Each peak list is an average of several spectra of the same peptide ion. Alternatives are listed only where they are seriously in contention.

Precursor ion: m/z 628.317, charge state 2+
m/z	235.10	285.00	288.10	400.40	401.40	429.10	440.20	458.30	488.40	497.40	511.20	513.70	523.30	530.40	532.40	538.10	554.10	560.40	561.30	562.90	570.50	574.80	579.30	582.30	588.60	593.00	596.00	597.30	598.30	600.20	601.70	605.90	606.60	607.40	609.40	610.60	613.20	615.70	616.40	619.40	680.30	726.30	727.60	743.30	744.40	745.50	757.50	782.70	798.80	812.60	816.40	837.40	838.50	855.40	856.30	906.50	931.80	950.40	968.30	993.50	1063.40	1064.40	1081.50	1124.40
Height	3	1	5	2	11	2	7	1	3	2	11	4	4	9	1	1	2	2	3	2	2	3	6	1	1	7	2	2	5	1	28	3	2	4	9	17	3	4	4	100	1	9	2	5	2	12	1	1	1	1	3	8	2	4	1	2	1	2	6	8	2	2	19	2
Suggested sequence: Q[-17.0265]VNDANTELLR
Estimated probability: 99%
Modified residues: cyclisation to pyroglutamate on Q1
Intensity explained: 58%
Cleavages seen: 7 of 10
Annotated peaks: {"y2": 288.10, "y3": 401.40, "b4": 440.20, "b5": 511.20, "y9^2+": 523.30, "y4": 530.40, "b6-18": 607.40, "p-18^2+": 619.40, "b7": 726.30, "y6": 745.50, "y7": 816.40, "b8-18": 837.40, "b8-18 iso1": 838.50, "b8": 855.40, "b8 iso1": 856.30, "b9": 968.30, "b10-18": 1063.40, "b10-17": 1064.40, "b10": 1081.50}

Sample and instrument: Organism(s): Schizosaccharomyces pombe. Fragmentation type: CID. Fragment m/z values are accurate only to about 0.5.